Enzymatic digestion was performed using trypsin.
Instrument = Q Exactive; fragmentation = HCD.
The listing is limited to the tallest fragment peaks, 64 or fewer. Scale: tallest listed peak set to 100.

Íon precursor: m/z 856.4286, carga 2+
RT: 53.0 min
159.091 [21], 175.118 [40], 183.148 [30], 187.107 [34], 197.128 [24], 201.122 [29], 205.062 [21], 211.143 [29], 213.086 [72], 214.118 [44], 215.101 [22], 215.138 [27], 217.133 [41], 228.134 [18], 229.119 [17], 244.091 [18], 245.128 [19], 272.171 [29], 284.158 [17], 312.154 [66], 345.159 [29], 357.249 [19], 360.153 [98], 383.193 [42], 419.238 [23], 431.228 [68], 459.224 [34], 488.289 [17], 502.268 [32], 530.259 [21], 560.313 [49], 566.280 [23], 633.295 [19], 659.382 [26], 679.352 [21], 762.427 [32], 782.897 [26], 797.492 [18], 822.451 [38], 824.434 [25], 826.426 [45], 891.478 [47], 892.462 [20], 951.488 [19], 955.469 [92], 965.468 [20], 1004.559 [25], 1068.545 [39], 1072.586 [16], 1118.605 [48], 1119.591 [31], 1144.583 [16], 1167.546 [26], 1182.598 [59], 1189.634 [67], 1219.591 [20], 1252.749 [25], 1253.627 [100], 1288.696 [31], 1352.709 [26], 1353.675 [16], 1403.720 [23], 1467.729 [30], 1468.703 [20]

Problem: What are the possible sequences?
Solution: FPDVANLEFLM[+15.9949]FPR
Certainty: firm, 99%
Other contenders: n/a

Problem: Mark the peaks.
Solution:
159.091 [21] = none, 175.118 [40] = y1, 183.148 [30] = none, 187.107 [34] = none, 197.128 [24] = none, 201.122 [29] = none, 205.062 [21] = none, 211.143 [29] = none, 213.086 [72] = none, 214.118 [44] = none, 215.101 [22] = none, 215.138 [27] = none, 217.133 [41] = a2, 228.134 [18] = none, 229.119 [17] = none, 244.091 [18] = none, 245.128 [19] = b2, 272.171 [29] = y2, 284.158 [17] = none, 312.154 [66] = int(PDV), 345.159 [29] = none, 357.249 [19] = none, 360.153 [98] = b3, 383.193 [42] = int(PDVA), 419.238 [23] = y3, 431.228 [68] = a4, 459.224 [34] = b4, 488.289 [17] = none, 502.268 [32] = a5, 530.259 [21] = b5, 560.313 [49] = none, 566.280 [23] = y4, 633.295 [19] = none, 659.382 [26] = none, 679.352 [21] = y5, 762.427 [32] = y6-CH4SO, 782.897 [26] = y13++, 797.492 [18] = none, 822.451 [38] = none, 824.434 [25] = none, 826.426 [45] = y6, 891.478 [47] = none, 892.462 [20] = none, 951.488 [19] = none, 955.469 [92] = y7, 965.468 [20] = none, 1004.559 [25] = y8-CH4SO, 1068.545 [39] = y8, 1072.586 [16] = none, 1118.605 [48] = none, 1119.591 [31] = none, 1144.583 [16] = none, 1167.546 [26] = none, 1182.598 [59] = y9, 1189.634 [67] = y10-CH4SO, 1219.591 [20] = none, 1252.749 [25] = none, 1253.627 [100] = y10, 1288.696 [31] = y11-CH4SO, 1352.709 [26] = y11, 1353.675 [16] = none, 1403.720 [23] = y12-CH4SO, 1467.729 [30] = y12, 1468.703 [20] = none